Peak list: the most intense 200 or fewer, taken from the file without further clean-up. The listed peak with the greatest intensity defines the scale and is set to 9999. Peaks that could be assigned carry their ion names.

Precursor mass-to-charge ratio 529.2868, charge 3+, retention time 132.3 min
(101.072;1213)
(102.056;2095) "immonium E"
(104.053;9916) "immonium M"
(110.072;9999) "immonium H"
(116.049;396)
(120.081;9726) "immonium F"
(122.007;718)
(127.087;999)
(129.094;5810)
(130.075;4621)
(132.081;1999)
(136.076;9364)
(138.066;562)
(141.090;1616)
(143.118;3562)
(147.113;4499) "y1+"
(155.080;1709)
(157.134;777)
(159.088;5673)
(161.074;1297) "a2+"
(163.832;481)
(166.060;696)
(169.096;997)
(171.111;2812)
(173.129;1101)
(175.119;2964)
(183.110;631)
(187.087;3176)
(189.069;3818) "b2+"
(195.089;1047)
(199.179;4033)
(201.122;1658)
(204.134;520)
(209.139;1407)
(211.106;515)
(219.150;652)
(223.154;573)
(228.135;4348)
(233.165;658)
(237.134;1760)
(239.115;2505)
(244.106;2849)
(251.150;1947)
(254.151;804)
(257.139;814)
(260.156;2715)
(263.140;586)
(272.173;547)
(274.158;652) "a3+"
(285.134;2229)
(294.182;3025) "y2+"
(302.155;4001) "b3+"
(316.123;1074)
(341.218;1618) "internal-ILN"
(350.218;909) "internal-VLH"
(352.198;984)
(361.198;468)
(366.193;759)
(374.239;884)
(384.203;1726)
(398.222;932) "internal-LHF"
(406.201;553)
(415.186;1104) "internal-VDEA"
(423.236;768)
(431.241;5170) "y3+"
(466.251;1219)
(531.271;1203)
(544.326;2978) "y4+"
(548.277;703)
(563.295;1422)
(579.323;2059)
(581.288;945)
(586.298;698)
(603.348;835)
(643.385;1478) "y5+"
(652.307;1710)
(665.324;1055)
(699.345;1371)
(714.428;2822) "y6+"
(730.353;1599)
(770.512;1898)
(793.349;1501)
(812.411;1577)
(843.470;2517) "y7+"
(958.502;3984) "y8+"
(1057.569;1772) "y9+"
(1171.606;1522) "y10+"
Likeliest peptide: MGILNVDEAVLHFK
Probability correct: 99%
Monoisotopic mass: 1584.8334 Da
Precursor mass error: +3.3 ppm
Share of listed intensity explained: 41%
Backbone bonds with an ion: 12 of 13
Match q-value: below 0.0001
Protein match: Phosphoinositide 3-kinase adapter protein 1 (PIK3AP1, Q9DDT2)
Position in protein: 614-627
Organism: Gallus gallus
Observed mass: 1584.839 Da
Order not shown by the fragments: M1-G2

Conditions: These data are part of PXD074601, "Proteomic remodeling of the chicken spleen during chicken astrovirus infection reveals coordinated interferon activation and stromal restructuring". Species: Gallus gallus. Spleen homogenized in SDS buffer, FASP digestion with trypsin/LysC after TCEP reduction and MMTS alkylation; nanoAcquity UPLC RP-18 160 min gradient, Q Exactive, data-dependent top-12 MS/MS, label-free quantification. Sample conditions: strain: specific-pathogen-free White Leghorn; material: spleen; time: 4 days post-infection. Peptides were produced with trypsin as the protease. Analysis was carried out on Q Exactive.